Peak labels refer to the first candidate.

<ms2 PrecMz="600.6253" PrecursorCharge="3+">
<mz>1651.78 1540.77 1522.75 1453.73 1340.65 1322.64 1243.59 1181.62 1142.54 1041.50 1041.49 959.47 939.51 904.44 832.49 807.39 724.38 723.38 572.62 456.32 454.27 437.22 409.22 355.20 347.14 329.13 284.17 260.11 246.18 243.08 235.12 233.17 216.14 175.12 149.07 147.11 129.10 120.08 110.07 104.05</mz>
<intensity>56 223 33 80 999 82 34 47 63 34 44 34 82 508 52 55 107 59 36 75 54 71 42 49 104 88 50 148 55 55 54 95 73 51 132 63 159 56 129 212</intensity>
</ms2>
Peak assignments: y1 +R = 175.12, y7 = 807.39, y8 +P = 904.44, y9 +H = 1041.50, y10 +T = 1142.54, y11 +T = 1243.59, y12 +P = 1340.65, y13 +L = 1453.73, y14 +S = 1540.77, b2 +MQ = 260.11, b3 +S = 347.14, y12-H2O = 1322.64, y14-H2O = 1522.75, y15-NH3 = 1651.78, b2-NH3 = 243.08, b3-H2O = 329.13, int(HP) = 235.12, int(PTTH) = 437.22, M immonium = 104.05, H immonium = 110.07
Leading candidate: MQSLPTTHPHPHSSSR
Match confidence: high
PTMs: none
Monoisotopic mass: 1798.8533 Da
Protein match: Nuclear transition protein 2 (Tnp2, P11378)
Residues: 5-20
Order not shown by the fragments: M1-Q2, H10-S15

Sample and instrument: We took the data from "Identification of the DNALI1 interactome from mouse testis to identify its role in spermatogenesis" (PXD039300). The origin of the sample is Mus musculus. The peptides result from digestion with trypsin. Where isotope peaks gave a fragment's charge, it was converted to its singly charged m/z.